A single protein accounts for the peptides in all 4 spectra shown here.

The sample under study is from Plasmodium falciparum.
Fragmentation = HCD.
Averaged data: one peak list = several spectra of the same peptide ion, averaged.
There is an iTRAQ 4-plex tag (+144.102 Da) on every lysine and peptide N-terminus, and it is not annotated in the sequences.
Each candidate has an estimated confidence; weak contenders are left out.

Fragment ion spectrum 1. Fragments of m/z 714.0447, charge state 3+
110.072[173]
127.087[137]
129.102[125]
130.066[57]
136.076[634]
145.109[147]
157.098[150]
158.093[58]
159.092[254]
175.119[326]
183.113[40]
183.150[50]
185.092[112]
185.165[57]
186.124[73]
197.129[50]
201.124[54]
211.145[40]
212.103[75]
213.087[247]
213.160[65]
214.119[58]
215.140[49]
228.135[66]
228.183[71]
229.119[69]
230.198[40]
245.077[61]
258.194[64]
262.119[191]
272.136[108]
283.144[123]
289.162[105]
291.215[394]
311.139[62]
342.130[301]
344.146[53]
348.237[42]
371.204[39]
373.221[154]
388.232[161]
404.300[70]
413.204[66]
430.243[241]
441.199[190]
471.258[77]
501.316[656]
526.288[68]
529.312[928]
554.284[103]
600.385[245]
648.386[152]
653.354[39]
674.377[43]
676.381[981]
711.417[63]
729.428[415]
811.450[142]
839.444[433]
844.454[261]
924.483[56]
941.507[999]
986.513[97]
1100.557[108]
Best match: LDGVFYFNVPDEVLVNR
Certainty: secure
Fragment ions: GV-28 internal 129.102; immonium Y 136.076; cleaved tag 145.109; GV internal 157.098; y1-17 158.093; y1 175.119; PD-28 internal 185.092; VL-28 internal 185.165; NV-28 internal 186.124; VP internal 197.129; EV-28 internal 201.124; PD internal 213.087; VL internal 213.160; NV internal 214.119; EV internal 229.119; a1 230.198; DE internal 245.077; b1 258.194; FN internal 262.119; y2-17 272.136; FY-28 internal 283.144; y2 289.162; FY internal 311.139; PDE internal 342.130; DEV internal 344.146; y3-17 371.204; b2 373.221; y3 388.232; b3 430.243; VPDE internal 441.199; y8^2+ 471.258; y4 501.316; b4 529.312; PDEVL internal 554.284; y5 600.385; a5 648.386; PDEVLV internal 653.354; b5 676.381; y6-18 711.417; y6 729.428; a6 811.450; b6 839.444; y7 844.454; y8-17 924.483; y8 941.507; b7 986.513; b8 1100.557

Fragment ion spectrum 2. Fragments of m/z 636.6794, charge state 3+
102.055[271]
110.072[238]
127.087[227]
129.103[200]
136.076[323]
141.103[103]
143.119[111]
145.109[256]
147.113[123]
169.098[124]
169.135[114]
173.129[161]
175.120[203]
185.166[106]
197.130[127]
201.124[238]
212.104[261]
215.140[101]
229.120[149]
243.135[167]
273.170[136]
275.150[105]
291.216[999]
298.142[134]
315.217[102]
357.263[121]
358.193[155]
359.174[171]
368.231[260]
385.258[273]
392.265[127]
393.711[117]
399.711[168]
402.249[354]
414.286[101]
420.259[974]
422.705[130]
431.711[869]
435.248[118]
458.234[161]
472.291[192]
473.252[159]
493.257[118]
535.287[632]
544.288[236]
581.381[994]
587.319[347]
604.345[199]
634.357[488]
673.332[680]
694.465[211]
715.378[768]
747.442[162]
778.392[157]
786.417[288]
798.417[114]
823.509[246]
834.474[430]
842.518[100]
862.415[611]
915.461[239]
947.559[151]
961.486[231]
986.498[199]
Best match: LVDDQM[+15.9949]VLSLVDEK
Certainty: secure
Fragment ions: immonium E 102.055; cleaved tag 145.109; y1 291.216; b2 357.263; y2-18 402.249; y2 420.259; b3 472.291; y3 535.287; b4 587.319; y4 634.357; b5 715.378; y5 747.442; b6-64 798.417; y6 834.474; b6 862.415; y7 947.559; b7 961.486

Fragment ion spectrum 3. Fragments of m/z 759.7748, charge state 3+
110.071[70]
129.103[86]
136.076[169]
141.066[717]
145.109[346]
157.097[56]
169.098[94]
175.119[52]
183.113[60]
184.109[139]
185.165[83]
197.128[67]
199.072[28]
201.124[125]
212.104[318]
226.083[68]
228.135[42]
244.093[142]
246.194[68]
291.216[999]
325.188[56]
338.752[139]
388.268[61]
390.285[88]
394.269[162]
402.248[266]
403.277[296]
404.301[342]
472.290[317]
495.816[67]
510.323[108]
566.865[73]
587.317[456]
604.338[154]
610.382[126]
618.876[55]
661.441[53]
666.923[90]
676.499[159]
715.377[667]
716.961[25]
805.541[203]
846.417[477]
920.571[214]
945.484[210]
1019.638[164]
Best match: LVDDQMVLSLVDEKLK
Certainty: secure
Fragment ions: cleaved tag 145.109; LS-18 internal 183.113; LS internal 201.124; DQ internal 244.093; y1 291.216; y3^2+ 338.752; y4-18^2+ 394.269; EK internal 402.248; y4^2+ 403.277; y2 404.301; b3 472.290; y6^2+ 510.323; y7^2+ 566.865; b4 587.317; y8^2+ 610.382; y9^2+ 666.923; y3 676.499; b5 715.377; y4 805.541; b6 846.417; y5 920.571; b7 945.484; y6 1019.638

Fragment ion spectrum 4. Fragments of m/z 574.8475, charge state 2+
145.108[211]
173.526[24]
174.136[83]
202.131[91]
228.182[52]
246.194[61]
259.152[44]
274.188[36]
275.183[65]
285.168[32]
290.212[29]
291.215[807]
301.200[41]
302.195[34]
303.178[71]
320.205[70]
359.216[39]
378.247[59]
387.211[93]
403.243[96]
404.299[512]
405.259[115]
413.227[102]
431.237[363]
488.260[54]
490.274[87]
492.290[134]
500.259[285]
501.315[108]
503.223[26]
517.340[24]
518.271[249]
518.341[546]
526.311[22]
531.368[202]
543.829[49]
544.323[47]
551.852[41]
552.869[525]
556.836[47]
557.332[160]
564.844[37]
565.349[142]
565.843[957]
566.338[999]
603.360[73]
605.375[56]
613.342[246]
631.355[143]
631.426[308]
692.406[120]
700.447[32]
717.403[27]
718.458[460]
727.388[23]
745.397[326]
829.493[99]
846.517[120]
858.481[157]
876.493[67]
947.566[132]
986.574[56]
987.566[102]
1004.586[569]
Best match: GTQSLNLK
Certainty: secure
Fragment ions: cleaved tag 145.108; a1 174.136; b1 202.131; y1-17 274.188; a2 275.183; b2-18 285.168; y1 291.215; b2 303.178; a3 403.243; y2 404.299; b3-18 413.227; b3 431.237; a4 490.274; b4-18 500.259; y3-17 501.315; b4 518.271; y3 518.341; prec-18^2+ 565.843; prec-17^2+ 566.338; a5 603.360; b5-18 613.342; b5 631.355; y4 631.426; y5-18 700.447; a6 717.403; y5 718.458; b6-18 727.388; b6 745.397; y6-17 829.493; y6 846.517; b7 858.481; y7 947.566

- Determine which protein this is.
  Adenylate kinase 1 (AK1, Q8IJV6).

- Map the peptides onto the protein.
  GTQSLNLK (42-49), LVDDQMVLSLVDEK (86-99), LVDDQMVLSLVDEKLK (86-101), LDGVFYFNVPDEVLVNR (135-151).

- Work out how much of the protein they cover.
  In residues: 41 of 242, or 17%.